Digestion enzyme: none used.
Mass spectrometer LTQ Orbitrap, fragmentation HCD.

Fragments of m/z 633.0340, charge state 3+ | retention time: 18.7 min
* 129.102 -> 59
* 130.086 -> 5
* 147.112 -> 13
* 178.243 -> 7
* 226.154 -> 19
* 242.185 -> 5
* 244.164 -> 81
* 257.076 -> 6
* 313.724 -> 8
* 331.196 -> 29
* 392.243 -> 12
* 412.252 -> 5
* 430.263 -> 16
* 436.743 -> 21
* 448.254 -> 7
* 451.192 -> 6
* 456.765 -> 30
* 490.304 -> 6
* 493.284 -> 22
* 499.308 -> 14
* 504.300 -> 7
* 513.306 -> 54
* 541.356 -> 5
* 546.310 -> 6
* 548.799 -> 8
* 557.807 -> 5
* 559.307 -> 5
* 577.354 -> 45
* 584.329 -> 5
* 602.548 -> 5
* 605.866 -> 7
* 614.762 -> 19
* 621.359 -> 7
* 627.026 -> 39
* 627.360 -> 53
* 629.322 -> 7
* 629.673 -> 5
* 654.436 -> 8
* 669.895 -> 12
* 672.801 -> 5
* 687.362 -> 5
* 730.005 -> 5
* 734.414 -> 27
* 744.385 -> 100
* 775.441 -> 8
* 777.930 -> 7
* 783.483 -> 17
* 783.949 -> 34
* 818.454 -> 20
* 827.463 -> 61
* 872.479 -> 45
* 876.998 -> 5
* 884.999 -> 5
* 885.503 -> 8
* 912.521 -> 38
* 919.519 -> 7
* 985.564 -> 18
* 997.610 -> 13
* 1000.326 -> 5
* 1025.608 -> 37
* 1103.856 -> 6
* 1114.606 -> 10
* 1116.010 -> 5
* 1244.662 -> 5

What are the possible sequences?
RKKQIEELKGQEVSPK (confidence 0.99)

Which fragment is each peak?
129.102 y1-H2O; 130.086 y1-NH3; 147.112 y1; 226.154 y2-H2O; 242.185 internal LK; 244.164 y2; 331.196 y3; 392.243 b6²⁺; 412.252 y4-H2O; 430.263 y4; 436.743 y8²⁺; 448.254 b7-NH3²⁺; 456.765 b7²⁺; 493.284 y9²⁺; 504.300 b8-H2O²⁺; 513.306 b8²⁺; 541.356 b4; 548.799 y10-H2O²⁺; 557.807 y10²⁺; 559.307 y5; 577.354 b9²⁺; 605.866 b10²⁺; 627.026 precursor-H2O³⁺; 627.360 precursor-NH3³⁺; 654.436 b5; 669.895 b11²⁺; 687.362 y6; 734.414 b12²⁺; 744.385 y7; 775.441 b13-NH3²⁺; 783.483 b6; 783.949 b13²⁺; 818.454 b14-H2O²⁺; 827.463 b14²⁺; 872.479 y8; 912.521 b7; 985.564 y9; 997.610 a8; 1025.608 b8; 1114.606 y10

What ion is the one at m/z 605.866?
m/z 605.866 represents b10²⁺, namely the first 10 residues (RKKQIEELKG), charge 2+.

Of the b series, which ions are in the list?
b4, b5, b6, b7, b8, b9, b10, b11, b12, b13 and b14.